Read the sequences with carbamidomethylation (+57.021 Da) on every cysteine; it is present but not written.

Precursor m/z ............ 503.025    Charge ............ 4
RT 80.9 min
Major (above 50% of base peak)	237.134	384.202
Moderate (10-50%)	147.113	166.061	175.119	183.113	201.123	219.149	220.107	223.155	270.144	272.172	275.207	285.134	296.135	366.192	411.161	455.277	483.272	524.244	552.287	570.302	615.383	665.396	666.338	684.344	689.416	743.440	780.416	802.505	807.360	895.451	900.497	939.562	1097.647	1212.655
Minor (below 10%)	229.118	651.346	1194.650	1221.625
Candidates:
1) VHFVSNIDGTHIAETLKK (99%)
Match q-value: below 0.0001
Organism: Schistosoma mansoni
Residues whose order the peaks leave open: V1-H2, D8-T10, A13-L16
Fragment assignments: 147.11 (y_1), 275.21 (y_2), 689.42 (y_6), 802.51 (y_7), 939.56 (y_8), 1212.66 (y_11), 237.13 (b_2), 384.20 (b_3), 483.27 (b_4), 570.30 (b_5), 684.34 (b_6), 1194.65 (y_11-H2O), 366.19 (b_3-H2O), 552.29 (b_5-H2O), 666.34 (b_6-H2O), 455.28 (a_4), 201.12 (int ID-CO), 229.12 (int ID), 285.13 (int HF), 296.14 (int GTH), 411.16 (int DGTH)

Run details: The material is from Schistosoma mansoni. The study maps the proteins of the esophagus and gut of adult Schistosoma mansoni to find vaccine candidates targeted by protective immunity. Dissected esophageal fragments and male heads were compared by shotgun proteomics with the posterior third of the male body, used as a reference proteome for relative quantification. The sample: material: male posterior third (back end); time: adult, 45 days after mouse infection; sex: male. Cleaved with trypsin.